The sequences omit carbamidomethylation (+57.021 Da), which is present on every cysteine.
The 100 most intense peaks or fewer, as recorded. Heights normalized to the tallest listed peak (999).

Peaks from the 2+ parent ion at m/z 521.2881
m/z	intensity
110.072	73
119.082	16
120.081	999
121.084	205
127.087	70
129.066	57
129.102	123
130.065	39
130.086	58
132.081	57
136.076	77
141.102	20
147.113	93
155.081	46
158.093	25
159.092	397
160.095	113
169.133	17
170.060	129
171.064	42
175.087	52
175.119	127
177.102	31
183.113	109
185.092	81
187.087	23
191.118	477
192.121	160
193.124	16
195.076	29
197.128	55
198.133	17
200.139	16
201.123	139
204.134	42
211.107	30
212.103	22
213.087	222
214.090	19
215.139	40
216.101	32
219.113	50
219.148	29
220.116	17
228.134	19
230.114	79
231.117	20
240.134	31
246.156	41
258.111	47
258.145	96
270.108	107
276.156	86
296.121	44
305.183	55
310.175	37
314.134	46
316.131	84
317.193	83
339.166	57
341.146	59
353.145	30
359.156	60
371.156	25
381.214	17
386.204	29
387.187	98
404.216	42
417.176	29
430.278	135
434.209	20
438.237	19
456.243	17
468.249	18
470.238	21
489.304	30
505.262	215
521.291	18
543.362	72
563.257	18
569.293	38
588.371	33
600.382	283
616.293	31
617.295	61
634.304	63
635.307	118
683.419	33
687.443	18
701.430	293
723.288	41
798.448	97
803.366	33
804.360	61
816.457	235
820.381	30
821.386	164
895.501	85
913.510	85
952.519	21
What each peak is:
129.066: b2
158.093: y1-NH3
175.119: y1
246.156: y2
270.108: internal-GPD
314.134: internal-PDT
317.193: y3
341.146: b4
371.156: internal-GPDT
387.187: internal-DTGL
430.278: y4
521.291: precursor^2
543.362: y5
600.382: y6
683.419: y7-H2O
701.430: y7
798.448: y8-H2O
816.457: y8
895.501: y9-H2O
913.510: y9
952.519: y10-H2O
Best candidate: AGPDTGLLAAR
Confidence: firm
Theoretical neutral mass: 1040.5615 Da
Precursor error: +0.2 ppm
Cleavages seen: 9 of 10
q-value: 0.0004
Observed mass: 1040.562 Da
Order taken from the database: A1-G2

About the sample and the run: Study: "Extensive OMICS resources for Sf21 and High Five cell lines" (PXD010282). Species in the dataset: Spodoptera frugiperda and Trichoplusia ni. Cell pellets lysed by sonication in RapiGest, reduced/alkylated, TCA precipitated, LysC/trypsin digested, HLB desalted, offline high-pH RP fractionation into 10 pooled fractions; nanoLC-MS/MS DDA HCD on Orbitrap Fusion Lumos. Experimental condition: strain: Sf21; material: cells; extract: tryptic peptides, high pH reversed-phase prefractionated; method: MaxQuant Andromeda peak list, HCD FTMS. Protease used: trypsin. Peaks come from MaxQuant's processed lists, in which most multiply charged fragments are given as 1+.